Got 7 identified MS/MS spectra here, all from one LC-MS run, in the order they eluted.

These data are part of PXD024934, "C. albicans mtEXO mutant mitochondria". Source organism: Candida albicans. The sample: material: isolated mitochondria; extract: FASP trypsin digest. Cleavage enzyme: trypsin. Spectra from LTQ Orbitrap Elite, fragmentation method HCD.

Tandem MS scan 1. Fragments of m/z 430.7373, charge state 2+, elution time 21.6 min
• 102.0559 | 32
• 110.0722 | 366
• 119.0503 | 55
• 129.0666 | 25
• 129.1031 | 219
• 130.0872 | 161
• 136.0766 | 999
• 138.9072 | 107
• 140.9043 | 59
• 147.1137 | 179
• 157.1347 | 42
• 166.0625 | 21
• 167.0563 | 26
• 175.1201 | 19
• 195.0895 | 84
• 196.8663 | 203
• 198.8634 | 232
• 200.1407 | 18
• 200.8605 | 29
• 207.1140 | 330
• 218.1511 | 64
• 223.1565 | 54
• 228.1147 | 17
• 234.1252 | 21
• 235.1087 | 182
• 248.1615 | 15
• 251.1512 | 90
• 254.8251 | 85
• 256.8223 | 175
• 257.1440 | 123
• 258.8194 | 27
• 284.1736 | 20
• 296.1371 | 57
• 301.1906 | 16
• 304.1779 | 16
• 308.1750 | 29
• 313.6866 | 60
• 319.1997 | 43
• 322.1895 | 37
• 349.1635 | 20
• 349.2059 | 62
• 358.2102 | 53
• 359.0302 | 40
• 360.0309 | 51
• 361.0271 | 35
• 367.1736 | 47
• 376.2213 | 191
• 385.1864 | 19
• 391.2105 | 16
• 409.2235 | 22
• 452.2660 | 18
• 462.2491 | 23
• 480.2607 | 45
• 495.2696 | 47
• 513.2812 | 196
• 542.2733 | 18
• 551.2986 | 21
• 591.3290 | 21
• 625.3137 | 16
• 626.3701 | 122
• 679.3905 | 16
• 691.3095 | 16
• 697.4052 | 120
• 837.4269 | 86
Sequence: YALHGTAK
Certainty: very strong
Intensity explained: 71%
Bonds covered: 7 of 7
From protein: Large ribosomal subunit protein eL29 (RPL29, A0A1D8PF57)
Precursor neutral mass: 859.460 Da
Order taken from the database: none
Ion assignments:
• 102.0559 | 32 unassigned
• 110.0722 | 366 imm. H
• 119.0503 | 55 unassigned
• 129.0666 | 25 unassigned
• 129.1031 | 219 y1-H2O
• 130.0872 | 161 y1-NH3
• 136.0766 | 999 imm. Y
• 138.9072 | 107 unassigned
• 140.9043 | 59 unassigned
• 147.1137 | 179 y1
• 157.1347 | 42 unassigned
• 166.0625 | 21 unassigned
• 167.0563 | 26 unassigned
• 175.1201 | 19 unassigned
• 195.0895 | 84 HG internal
• 196.8663 | 203 unassigned
• 198.8634 | 232 unassigned
• 200.1407 | 18 y2-H2O
• 200.8605 | 29 unassigned
• 207.1140 | 330 a2
• 218.1511 | 64 y2
• 223.1565 | 54 LH-CO internal
• 228.1147 | 17 unassigned
• 234.1252 | 21 b4-H2O²⁺
• 235.1087 | 182 b2
• 248.1615 | 15 unassigned
• 251.1512 | 90 LH internal
• 254.8251 | 85 unassigned
• 256.8223 | 175 unassigned
• 257.1440 | 123 y5²⁺
• 258.8194 | 27 unassigned
• 284.1736 | 20 unassigned
• 296.1371 | 57 HGT internal
• 301.1906 | 16 y3-H2O
• 304.1779 | 16 unassigned
• 308.1750 | 29 LHG internal
• 313.6866 | 60 y6²⁺
• 319.1997 | 43 y3
• 322.1895 | 37 ALH internal
• 349.1635 | 20 unassigned
• 349.2059 | 62 y7²⁺
• 358.2102 | 53 y4-H2O
• 359.0302 | 40 unassigned
• 360.0309 | 51 unassigned
• 361.0271 | 35 unassigned
• 367.1736 | 47 HGTA internal
• 376.2213 | 191 y4
• 385.1864 | 19 unassigned
• 391.2105 | 16 unassigned
• 409.2235 | 22 LHGT internal
• 452.2660 | 18 unassigned
• 462.2491 | 23 unassigned
• 480.2607 | 45 unassigned
• 495.2696 | 47 y5-H2O
• 513.2812 | 196 y5
• 542.2733 | 18 b5
• 551.2986 | 21 unassigned
• 591.3290 | 21 unassigned
• 625.3137 | 16 b6-H2O
• 626.3701 | 122 y6
• 679.3905 | 16 y7-H2O
• 691.3095 | 16 unassigned
• 697.4052 | 120 y7
• 837.4269 | 86 unassigned

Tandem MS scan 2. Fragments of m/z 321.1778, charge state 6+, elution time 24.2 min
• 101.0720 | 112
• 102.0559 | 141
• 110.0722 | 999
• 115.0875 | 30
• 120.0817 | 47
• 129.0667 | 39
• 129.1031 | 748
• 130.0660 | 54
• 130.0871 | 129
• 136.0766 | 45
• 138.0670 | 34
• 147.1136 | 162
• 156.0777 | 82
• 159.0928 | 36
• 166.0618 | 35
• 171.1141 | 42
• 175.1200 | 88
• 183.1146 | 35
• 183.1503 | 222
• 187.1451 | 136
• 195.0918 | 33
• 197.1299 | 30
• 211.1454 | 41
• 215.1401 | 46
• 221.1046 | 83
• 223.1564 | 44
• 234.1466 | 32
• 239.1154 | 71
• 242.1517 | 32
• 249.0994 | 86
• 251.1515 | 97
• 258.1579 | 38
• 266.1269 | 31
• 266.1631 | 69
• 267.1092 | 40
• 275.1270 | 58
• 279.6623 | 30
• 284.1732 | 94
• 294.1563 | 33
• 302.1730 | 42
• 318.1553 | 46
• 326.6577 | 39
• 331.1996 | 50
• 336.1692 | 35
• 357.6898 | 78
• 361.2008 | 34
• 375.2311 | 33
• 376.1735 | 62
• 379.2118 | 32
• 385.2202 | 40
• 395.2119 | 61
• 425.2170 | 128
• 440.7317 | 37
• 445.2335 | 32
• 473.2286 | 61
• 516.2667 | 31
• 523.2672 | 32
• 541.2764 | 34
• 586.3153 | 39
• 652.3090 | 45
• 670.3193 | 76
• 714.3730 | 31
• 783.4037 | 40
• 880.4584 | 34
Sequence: TPTHHLQVKPIEEQHK
Certainty: strong
Intensity explained: 60%
Bonds covered: 6 of 15
From protein: Oxysterol-binding protein (OSH4, A0A1D8PHG1)
Precursor neutral mass: 1921.023 Da
Order taken from the database: T1-K9, E13-Q14
Ion assignments:
• 101.0720 | 112 imm. Q
• 102.0559 | 141 imm. E
• 110.0722 | 999 imm. H
• 115.0875 | 30 unassigned
• 120.0817 | 47 unassigned
• 129.0667 | 39 unassigned
• 129.1031 | 748 y1-H2O
• 130.0660 | 54 unassigned
• 130.0871 | 129 y1-NH3
• 136.0766 | 45 unassigned
• 138.0670 | 34 unassigned
• 147.1136 | 162 y1
• 156.0777 | 82 unassigned
• 159.0928 | 36 unassigned
• 166.0618 | 35 unassigned
• 171.1141 | 42 a2
• 175.1200 | 88 unassigned
• 183.1146 | 35 unassigned
• 183.1503 | 222 unassigned
• 187.1451 | 136 unassigned
• 195.0918 | 33 unassigned
• 197.1299 | 30 unassigned
• 211.1454 | 41 unassigned
• 215.1401 | 46 unassigned
• 221.1046 | 83 unassigned
• 223.1564 | 44 unassigned
• 234.1466 | 32 unassigned
• 239.1154 | 71 unassigned
• 242.1517 | 32 unassigned
• 249.0994 | 86 unassigned
• 251.1515 | 97 unassigned
• 258.1579 | 38 unassigned
• 266.1269 | 31 unassigned
• 266.1631 | 69 y2-H2O
• 267.1092 | 40 unassigned
• 275.1270 | 58 unassigned
• 279.6623 | 30 unassigned
• 284.1732 | 94 y2
• 294.1563 | 33 y7³⁺
• 302.1730 | 42 unassigned
• 318.1553 | 46 PTH-H2O internal
• 326.6577 | 39 y5-H2O²⁺
• 331.1996 | 50 unassigned
• 336.1692 | 35 PTH internal
• 357.6898 | 78 unassigned
• 361.2008 | 34 unassigned
• 375.2311 | 33 unassigned
• 376.1735 | 62 THH internal
• 379.2118 | 32 HLQ internal
• 385.2202 | 40 unassigned
• 395.2119 | 61 unassigned
• 425.2170 | 128 unassigned
• 440.7317 | 37 y7²⁺
• 445.2335 | 32 unassigned
• 473.2286 | 61 PTHH internal
• 516.2667 | 31 HHLQ internal
• 523.2672 | 32 y4-H2O
• 541.2764 | 34 y4
• 586.3153 | 39 PTHHL internal
• 652.3090 | 45 y5-H2O
• 670.3193 | 76 y5
• 714.3730 | 31 PTHHLQ internal
• 783.4037 | 40 y6
• 880.4584 | 34 y7

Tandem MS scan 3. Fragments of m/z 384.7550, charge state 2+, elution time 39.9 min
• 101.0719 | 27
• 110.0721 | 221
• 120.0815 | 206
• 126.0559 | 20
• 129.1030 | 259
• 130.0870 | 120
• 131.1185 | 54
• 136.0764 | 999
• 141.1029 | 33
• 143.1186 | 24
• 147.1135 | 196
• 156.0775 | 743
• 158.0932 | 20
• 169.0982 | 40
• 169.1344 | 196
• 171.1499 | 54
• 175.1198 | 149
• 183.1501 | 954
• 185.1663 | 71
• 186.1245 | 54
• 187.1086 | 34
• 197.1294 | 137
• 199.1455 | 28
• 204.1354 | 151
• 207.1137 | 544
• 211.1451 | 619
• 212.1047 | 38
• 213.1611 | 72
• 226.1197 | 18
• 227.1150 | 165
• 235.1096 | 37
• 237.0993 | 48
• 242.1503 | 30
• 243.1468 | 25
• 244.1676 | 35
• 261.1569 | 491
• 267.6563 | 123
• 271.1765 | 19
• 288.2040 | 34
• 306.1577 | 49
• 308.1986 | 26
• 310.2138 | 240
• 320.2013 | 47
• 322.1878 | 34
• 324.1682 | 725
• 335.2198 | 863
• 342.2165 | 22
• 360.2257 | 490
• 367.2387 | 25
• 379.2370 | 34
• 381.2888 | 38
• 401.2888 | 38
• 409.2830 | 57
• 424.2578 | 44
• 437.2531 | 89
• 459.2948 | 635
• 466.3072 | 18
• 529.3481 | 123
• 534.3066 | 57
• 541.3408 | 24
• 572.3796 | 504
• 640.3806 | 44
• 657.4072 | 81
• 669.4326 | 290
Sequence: VPLVVGGK
Certainty: very strong
Intensity explained: 41%
Bonds covered: 7 of 7
From protein: Multifunctional fusion protein (PUT2, Q5AK46)
Precursor neutral mass: 767.495 Da
Order taken from the database: none
Ion assignments:
• 101.0719 | 27 unassigned
• 110.0721 | 221 unassigned
• 120.0815 | 206 unassigned
• 126.0559 | 20 unassigned
• 129.1030 | 259 y1-H2O
• 130.0870 | 120 y1-NH3
• 131.1185 | 54 unassigned
• 136.0764 | 999 unassigned
• 141.1029 | 33 unassigned
• 143.1186 | 24 unassigned
• 147.1135 | 196 y1
• 156.0775 | 743 unassigned
• 158.0932 | 20 unassigned
• 169.0982 | 40 unassigned
• 169.1344 | 196 a2
• 171.1499 | 54 unassigned
• 175.1198 | 149 unassigned
• 183.1501 | 954 unassigned
• 185.1663 | 71 unassigned
• 186.1245 | 54 y2-H2O
• 187.1086 | 34 y2-NH3
• 197.1294 | 137 b2
• 199.1455 | 28 unassigned
• 204.1354 | 151 y2
• 207.1137 | 544 unassigned
• 211.1451 | 619 unassigned
• 212.1047 | 38 unassigned
• 213.1611 | 72 unassigned
• 226.1197 | 18 unassigned
• 227.1150 | 165 unassigned
• 235.1096 | 37 unassigned
• 237.0993 | 48 unassigned
• 242.1503 | 30 unassigned
• 243.1468 | 25 y3-H2O
• 244.1676 | 35 unassigned
• 261.1569 | 491 y3
• 267.6563 | 123 unassigned
• 271.1765 | 19 unassigned
• 288.2040 | 34 unassigned
• 306.1577 | 49 unassigned
• 308.1986 | 26 unassigned
• 310.2138 | 240 b3
• 320.2013 | 47 unassigned
• 322.1878 | 34 unassigned
• 324.1682 | 725 unassigned
• 335.2198 | 863 y7²⁺
• 342.2165 | 22 y4-H2O
• 360.2257 | 490 y4
• 367.2387 | 25 unassigned
• 379.2370 | 34 unassigned
• 381.2888 | 38 a4
• 401.2888 | 38 unassigned
• 409.2830 | 57 b4
• 424.2578 | 44 unassigned
• 437.2531 | 89 unassigned
• 459.2948 | 635 y5
• 466.3072 | 18 PLVVG internal
• 529.3481 | 123 unassigned
• 534.3066 | 57 unassigned
• 541.3408 | 24 unassigned
• 572.3796 | 504 y6
• 640.3806 | 44 unassigned
• 657.4072 | 81 unassigned
• 669.4326 | 290 y7

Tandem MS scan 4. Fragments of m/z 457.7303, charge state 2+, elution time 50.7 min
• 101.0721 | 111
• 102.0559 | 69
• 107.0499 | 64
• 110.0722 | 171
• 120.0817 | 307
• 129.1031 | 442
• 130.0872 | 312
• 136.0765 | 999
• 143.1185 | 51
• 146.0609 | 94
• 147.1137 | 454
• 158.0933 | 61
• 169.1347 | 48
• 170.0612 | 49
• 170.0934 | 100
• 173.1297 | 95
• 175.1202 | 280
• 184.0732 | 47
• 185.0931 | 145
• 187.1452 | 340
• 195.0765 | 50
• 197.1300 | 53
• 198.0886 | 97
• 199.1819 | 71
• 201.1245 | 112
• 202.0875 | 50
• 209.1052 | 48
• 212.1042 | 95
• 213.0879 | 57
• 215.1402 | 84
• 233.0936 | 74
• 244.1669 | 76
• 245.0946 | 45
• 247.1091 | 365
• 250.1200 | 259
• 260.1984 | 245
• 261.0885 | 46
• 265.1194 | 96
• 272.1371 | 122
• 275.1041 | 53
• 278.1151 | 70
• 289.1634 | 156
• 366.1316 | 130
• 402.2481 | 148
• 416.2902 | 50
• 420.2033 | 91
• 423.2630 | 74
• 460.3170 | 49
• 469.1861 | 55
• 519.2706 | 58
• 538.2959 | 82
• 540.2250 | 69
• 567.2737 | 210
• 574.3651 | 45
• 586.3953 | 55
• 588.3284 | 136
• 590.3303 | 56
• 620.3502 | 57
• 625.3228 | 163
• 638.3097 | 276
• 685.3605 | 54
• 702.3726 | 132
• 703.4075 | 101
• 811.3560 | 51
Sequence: DPNWINR
Certainty: strong
Intensity explained: 15%
Bonds covered: 5 of 6
Precursor neutral mass: 913.446 Da
Order taken from the database: D1-P2
Ion assignments:
• 101.0721 | 111 unassigned
• 102.0559 | 69 unassigned
• 107.0499 | 64 unassigned
• 110.0722 | 171 unassigned
• 120.0817 | 307 unassigned
• 129.1031 | 442 unassigned
• 130.0872 | 312 unassigned
• 136.0765 | 999 unassigned
• 143.1185 | 51 unassigned
• 146.0609 | 94 unassigned
• 147.1137 | 454 unassigned
• 158.0933 | 61 y1-NH3
• 169.1347 | 48 unassigned
• 170.0612 | 49 unassigned
• 170.0934 | 100 unassigned
• 173.1297 | 95 unassigned
• 175.1202 | 280 y1
• 184.0732 | 47 unassigned
• 185.0931 | 145 a2
• 187.1452 | 340 unassigned
• 195.0765 | 50 b2-H2O
• 197.1300 | 53 unassigned
• 198.0886 | 97 unassigned
• 199.1819 | 71 unassigned
• 201.1245 | 112 unassigned
• 202.0875 | 50 unassigned
• 209.1052 | 48 unassigned
• 212.1042 | 95 unassigned
• 213.0879 | 57 b2
• 215.1402 | 84 unassigned
• 233.0936 | 74 unassigned
• 244.1669 | 76 unassigned
• 245.0946 | 45 unassigned
• 247.1091 | 365 unassigned
• 250.1200 | 259 unassigned
• 260.1984 | 245 unassigned
• 261.0885 | 46 unassigned
• 265.1194 | 96 unassigned
• 272.1371 | 122 y2-NH3
• 275.1041 | 53 unassigned
• 278.1151 | 70 unassigned
• 289.1634 | 156 y2
• 366.1316 | 130 unassigned
• 402.2481 | 148 y3
• 416.2902 | 50 unassigned
• 420.2033 | 91 unassigned
• 423.2630 | 74 unassigned
• 460.3170 | 49 unassigned
• 469.1861 | 55 unassigned
• 519.2706 | 58 unassigned
• 538.2959 | 82 unassigned
• 540.2250 | 69 unassigned
• 567.2737 | 210 unassigned
• 574.3651 | 45 unassigned
• 586.3953 | 55 unassigned
• 588.3284 | 136 y4
• 590.3303 | 56 unassigned
• 620.3502 | 57 unassigned
• 625.3228 | 163 unassigned
• 638.3097 | 276 unassigned
• 685.3605 | 54 unassigned
• 702.3726 | 132 y5
• 703.4075 | 101 unassigned
• 811.3560 | 51 unassigned

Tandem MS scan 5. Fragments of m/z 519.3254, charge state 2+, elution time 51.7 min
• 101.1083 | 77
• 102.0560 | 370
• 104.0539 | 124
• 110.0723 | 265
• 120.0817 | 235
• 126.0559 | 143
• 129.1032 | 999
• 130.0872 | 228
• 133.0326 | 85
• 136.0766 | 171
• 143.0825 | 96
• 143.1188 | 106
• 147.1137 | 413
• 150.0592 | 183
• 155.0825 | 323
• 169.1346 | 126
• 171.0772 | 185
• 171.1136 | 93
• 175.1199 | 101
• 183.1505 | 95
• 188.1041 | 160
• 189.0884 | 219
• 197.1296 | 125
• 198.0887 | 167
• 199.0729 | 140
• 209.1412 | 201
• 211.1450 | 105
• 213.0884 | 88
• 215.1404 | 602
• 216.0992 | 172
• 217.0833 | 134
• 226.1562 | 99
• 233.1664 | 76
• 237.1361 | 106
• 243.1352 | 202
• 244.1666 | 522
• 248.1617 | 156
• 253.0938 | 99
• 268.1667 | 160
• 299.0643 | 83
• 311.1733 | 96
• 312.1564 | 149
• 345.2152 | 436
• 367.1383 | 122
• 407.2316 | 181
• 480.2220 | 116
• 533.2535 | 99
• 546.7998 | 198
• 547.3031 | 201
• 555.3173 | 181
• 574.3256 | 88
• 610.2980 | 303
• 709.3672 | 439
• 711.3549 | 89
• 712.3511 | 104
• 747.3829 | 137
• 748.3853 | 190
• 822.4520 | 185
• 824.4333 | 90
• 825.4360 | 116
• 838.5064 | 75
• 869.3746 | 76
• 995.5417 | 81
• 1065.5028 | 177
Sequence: KAGIIPDVPK
Certainty: strong
Intensity explained: 22%
Bonds covered: 4 of 9
From protein: Adenylate kinase (ADK1, Q5A4Q1)
Precursor neutral mass: 1036.636 Da
Order taken from the database: K1-A2, G3-I5, P6-V8
Ion assignments:
• 101.1083 | 77 a1
• 102.0560 | 370 unassigned
• 104.0539 | 124 unassigned
• 110.0723 | 265 unassigned
• 120.0817 | 235 unassigned
• 126.0559 | 143 unassigned
• 129.1032 | 999 y1-H2O
• 130.0872 | 228 y1-NH3
• 133.0326 | 85 unassigned
• 136.0766 | 171 unassigned
• 143.0825 | 96 unassigned
• 143.1188 | 106 unassigned
• 147.1137 | 413 y1
• 150.0592 | 183 unassigned
• 155.0825 | 323 unassigned
• 169.1346 | 126 unassigned
• 171.0772 | 185 unassigned
• 171.1136 | 93 unassigned
• 175.1199 | 101 unassigned
• 183.1505 | 95 unassigned
• 188.1041 | 160 unassigned
• 189.0884 | 219 unassigned
• 197.1296 | 125 unassigned
• 198.0887 | 167 unassigned
• 199.0729 | 140 unassigned
• 209.1412 | 201 unassigned
• 211.1450 | 105 unassigned
• 213.0884 | 88 unassigned
• 215.1404 | 602 unassigned
• 216.0992 | 172 unassigned
• 217.0833 | 134 unassigned
• 226.1562 | 99 y2-H2O
• 233.1664 | 76 b5-H2O²⁺
• 237.1361 | 106 unassigned
• 243.1352 | 202 unassigned
• 244.1666 | 522 y2
• 248.1617 | 156 unassigned
• 253.0938 | 99 unassigned
• 268.1667 | 160 unassigned
• 299.0643 | 83 unassigned
• 311.1733 | 96 unassigned
• 312.1564 | 149 unassigned
• 345.2152 | 436 unassigned
• 367.1383 | 122 unassigned
• 407.2316 | 181 unassigned
• 480.2220 | 116 unassigned
• 533.2535 | 99 unassigned
• 546.7998 | 198 unassigned
• 547.3031 | 201 unassigned
• 555.3173 | 181 y5
• 574.3256 | 88 unassigned
• 610.2980 | 303 unassigned
• 709.3672 | 439 unassigned
• 711.3549 | 89 unassigned
• 712.3511 | 104 unassigned
• 747.3829 | 137 unassigned
• 748.3853 | 190 unassigned
• 822.4520 | 185 unassigned
• 824.4333 | 90 unassigned
• 825.4360 | 116 unassigned
• 838.5064 | 75 y8
• 869.3746 | 76 unassigned
• 995.5417 | 81 unassigned
• 1065.5028 | 177 unassigned

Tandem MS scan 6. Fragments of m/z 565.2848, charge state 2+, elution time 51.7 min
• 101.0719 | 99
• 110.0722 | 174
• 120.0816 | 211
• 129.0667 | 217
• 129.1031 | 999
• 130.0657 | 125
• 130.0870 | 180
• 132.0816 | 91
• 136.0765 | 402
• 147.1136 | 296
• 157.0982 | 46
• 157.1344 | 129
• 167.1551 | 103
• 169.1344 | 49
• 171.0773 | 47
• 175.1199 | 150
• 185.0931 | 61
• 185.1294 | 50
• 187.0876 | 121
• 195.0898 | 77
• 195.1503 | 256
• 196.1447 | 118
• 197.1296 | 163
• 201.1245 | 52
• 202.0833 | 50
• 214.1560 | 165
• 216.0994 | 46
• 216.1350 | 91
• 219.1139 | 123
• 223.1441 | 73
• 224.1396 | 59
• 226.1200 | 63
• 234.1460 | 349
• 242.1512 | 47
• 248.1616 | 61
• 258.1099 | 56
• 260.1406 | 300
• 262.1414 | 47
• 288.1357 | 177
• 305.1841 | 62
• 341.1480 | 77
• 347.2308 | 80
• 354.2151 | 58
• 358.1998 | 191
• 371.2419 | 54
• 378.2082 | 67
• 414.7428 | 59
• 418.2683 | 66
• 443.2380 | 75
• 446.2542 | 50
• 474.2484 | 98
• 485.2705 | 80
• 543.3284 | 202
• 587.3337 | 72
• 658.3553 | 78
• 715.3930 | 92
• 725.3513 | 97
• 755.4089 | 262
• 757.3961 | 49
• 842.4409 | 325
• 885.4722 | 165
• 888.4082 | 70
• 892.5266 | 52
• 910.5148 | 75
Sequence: QLYSENFTK
Certainty: very strong
Intensity explained: 32%
Bonds covered: 4 of 8
From protein: DUF1776-domain-containing protein (CAALFM_CR06620WA, A0A1D8PT92)
Precursor neutral mass: 1128.555 Da
Order taken from the database: Q1-L2, S4-F7
Ion assignments:
• 101.0719 | 99 a1
• 110.0722 | 174 unassigned
• 120.0816 | 211 imm. F
• 129.0667 | 217 unassigned
• 129.1031 | 999 y1-H2O
• 130.0657 | 125 unassigned
• 130.0870 | 180 y1-NH3
• 132.0816 | 91 unassigned
• 136.0765 | 402 imm. Y
• 147.1136 | 296 y1
• 157.0982 | 46 unassigned
• 157.1344 | 129 unassigned
• 167.1551 | 103 unassigned
• 169.1344 | 49 unassigned
• 171.0773 | 47 unassigned
• 175.1199 | 150 unassigned
• 185.0931 | 61 unassigned
• 185.1294 | 50 unassigned
• 187.0876 | 121 unassigned
• 195.0898 | 77 unassigned
• 195.1503 | 256 unassigned
• 196.1447 | 118 unassigned
• 197.1296 | 163 unassigned
• 201.1245 | 52 unassigned
• 202.0833 | 50 unassigned
• 214.1560 | 165 a2
• 216.0994 | 46 unassigned
• 216.1350 | 91 unassigned
• 219.1139 | 123 unassigned
• 223.1441 | 73 unassigned
• 224.1396 | 59 b2-H2O
• 226.1200 | 63 unassigned
• 234.1460 | 349 unassigned
• 242.1512 | 47 b2
• 248.1616 | 61 y2
• 258.1099 | 56 unassigned
• 260.1406 | 300 unassigned
• 262.1414 | 47 unassigned
• 288.1357 | 177 unassigned
• 305.1841 | 62 unassigned
• 341.1480 | 77 unassigned
• 347.2308 | 80 unassigned
• 354.2151 | 58 unassigned
• 358.1998 | 191 unassigned
• 371.2419 | 54 unassigned
• 378.2082 | 67 y3-NH3
• 414.7428 | 59 unassigned
• 418.2683 | 66 unassigned
• 443.2380 | 75 unassigned
• 446.2542 | 50 unassigned
• 474.2484 | 98 unassigned
• 485.2705 | 80 unassigned
• 543.3284 | 202 unassigned
• 587.3337 | 72 unassigned
• 658.3553 | 78 unassigned
• 715.3930 | 92 unassigned
• 725.3513 | 97 y6
• 755.4089 | 262 unassigned
• 757.3961 | 49 unassigned
• 842.4409 | 325 unassigned
• 885.4722 | 165 unassigned
• 888.4082 | 70 y7
• 892.5266 | 52 unassigned
• 910.5148 | 75 unassigned

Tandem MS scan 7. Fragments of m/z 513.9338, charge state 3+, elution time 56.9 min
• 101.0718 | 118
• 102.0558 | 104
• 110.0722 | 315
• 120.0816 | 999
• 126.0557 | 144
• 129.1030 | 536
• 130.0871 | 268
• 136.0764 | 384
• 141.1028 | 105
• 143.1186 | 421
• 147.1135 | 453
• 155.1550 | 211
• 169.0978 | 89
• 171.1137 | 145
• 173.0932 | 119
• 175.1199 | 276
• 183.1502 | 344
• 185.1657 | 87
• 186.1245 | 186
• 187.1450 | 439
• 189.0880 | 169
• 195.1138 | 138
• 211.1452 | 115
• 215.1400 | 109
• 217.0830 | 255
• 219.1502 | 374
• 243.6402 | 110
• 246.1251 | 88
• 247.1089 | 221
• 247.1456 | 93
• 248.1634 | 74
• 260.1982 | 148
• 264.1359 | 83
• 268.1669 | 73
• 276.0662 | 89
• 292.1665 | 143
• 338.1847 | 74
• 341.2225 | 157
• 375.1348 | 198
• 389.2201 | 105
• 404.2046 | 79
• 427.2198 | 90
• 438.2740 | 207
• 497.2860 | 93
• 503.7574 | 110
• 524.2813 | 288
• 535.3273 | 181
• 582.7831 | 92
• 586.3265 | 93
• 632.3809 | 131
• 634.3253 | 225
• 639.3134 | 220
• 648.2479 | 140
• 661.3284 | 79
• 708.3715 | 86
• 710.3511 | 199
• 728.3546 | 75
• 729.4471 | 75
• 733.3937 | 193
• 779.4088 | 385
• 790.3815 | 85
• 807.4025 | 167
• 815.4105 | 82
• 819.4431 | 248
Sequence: TLKENFPADSVYR
Certainty: very strong
Intensity explained: 30%
Bonds covered: 8 of 12
From protein: NADH dehydrogenase [ubiquinone] 1 alpha subcomplex subunit MCI4 (MCI4, Q5A995)
Precursor neutral mass: 1538.780 Da
Order taken from the database: T1-L2, K3-N5, S10-V11
Ion assignments:
• 101.0718 | 118 unassigned
• 102.0558 | 104 imm. E
• 110.0722 | 315 unassigned
• 120.0816 | 999 imm. F
• 126.0557 | 144 unassigned
• 129.1030 | 536 unassigned
• 130.0871 | 268 unassigned
• 136.0764 | 384 imm. Y
• 141.1028 | 105 unassigned
• 143.1186 | 421 unassigned
• 147.1135 | 453 unassigned
• 155.1550 | 211 unassigned
• 169.0978 | 89 unassigned
• 171.1137 | 145 unassigned
• 173.0932 | 119 unassigned
• 175.1199 | 276 y1
• 183.1502 | 344 unassigned
• 185.1657 | 87 unassigned
• 186.1245 | 186 unassigned
• 187.1450 | 439 a2
• 189.0880 | 169 unassigned
• 195.1138 | 138 unassigned
• 211.1452 | 115 unassigned
• 215.1400 | 109 b2
• 217.0830 | 255 unassigned
• 219.1502 | 374 unassigned
• 243.6402 | 110 unassigned
• 246.1251 | 88 unassigned
• 247.1089 | 221 unassigned
• 247.1456 | 93 unassigned
• 248.1634 | 74 unassigned
• 260.1982 | 148 unassigned
• 264.1359 | 83 unassigned
• 268.1669 | 73 unassigned
• 276.0662 | 89 unassigned
• 292.1665 | 143 unassigned
• 338.1847 | 74 y2
• 341.2225 | 157 unassigned
• 375.1348 | 198 unassigned
• 389.2201 | 105 unassigned
• 404.2046 | 79 y7²⁺
• 427.2198 | 90 unassigned
• 438.2740 | 207 unassigned
• 497.2860 | 93 unassigned
• 503.7574 | 110 unassigned
• 524.2813 | 288 y4
• 535.3273 | 181 unassigned
• 582.7831 | 92 unassigned
• 586.3265 | 93 b5
• 632.3809 | 131 unassigned
• 634.3253 | 225 unassigned
• 639.3134 | 220 y5
• 648.2479 | 140 unassigned
• 661.3284 | 79 unassigned
• 708.3715 | 86 unassigned
• 710.3511 | 199 y6
• 728.3546 | 75 unassigned
• 729.4471 | 75 unassigned
• 733.3937 | 193 b6
• 779.4088 | 385 unassigned
• 790.3815 | 85 y7-NH3
• 807.4025 | 167 y7
• 815.4105 | 82 unassigned
• 819.4431 | 248 unassigned